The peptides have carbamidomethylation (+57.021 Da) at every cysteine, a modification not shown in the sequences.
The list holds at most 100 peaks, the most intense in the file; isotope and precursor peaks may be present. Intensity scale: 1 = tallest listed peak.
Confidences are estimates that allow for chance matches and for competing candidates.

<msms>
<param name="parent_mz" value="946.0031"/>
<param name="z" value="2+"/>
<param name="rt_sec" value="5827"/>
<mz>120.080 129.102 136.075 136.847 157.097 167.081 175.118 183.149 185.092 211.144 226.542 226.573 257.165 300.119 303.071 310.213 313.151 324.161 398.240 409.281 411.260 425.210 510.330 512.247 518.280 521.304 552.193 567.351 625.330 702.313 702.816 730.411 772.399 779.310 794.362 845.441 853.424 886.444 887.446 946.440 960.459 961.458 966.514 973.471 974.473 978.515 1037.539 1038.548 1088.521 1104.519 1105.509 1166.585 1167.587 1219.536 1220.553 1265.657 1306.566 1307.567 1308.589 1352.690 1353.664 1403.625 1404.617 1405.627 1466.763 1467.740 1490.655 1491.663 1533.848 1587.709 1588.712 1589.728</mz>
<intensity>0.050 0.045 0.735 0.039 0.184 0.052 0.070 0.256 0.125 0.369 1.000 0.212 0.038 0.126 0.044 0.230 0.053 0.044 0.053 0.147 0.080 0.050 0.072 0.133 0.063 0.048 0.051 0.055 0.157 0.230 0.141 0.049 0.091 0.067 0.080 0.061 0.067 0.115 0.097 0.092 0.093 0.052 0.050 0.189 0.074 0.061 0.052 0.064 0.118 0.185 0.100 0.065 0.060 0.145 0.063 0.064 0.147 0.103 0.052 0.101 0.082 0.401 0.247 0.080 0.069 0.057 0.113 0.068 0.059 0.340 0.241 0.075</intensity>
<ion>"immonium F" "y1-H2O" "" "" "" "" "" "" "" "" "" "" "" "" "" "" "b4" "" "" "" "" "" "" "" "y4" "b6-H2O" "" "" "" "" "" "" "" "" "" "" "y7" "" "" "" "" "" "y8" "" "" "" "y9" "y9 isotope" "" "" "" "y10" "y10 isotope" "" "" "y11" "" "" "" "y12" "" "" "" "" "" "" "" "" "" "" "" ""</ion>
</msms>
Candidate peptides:
1) SGAPILSVEALSTFGWQK (fairly high)
Modified residues: none | Elemental formula: C87H135N21O26 | Intensity explained: 8% | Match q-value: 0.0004 | Protein match: Transketolase (FOMPIDRAFT_1056926, S8EL82) | Measured neutral mass: 1889.992 Da | Order taken from the database: S1-P4, S12-F14, G15-K18

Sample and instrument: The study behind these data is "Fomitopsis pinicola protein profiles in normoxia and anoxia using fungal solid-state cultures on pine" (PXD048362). Organism: Fomitopsis pinicola. Proteolytic enzyme: trypsin. Instrument of acquisition: Orbitrap Exploris 480.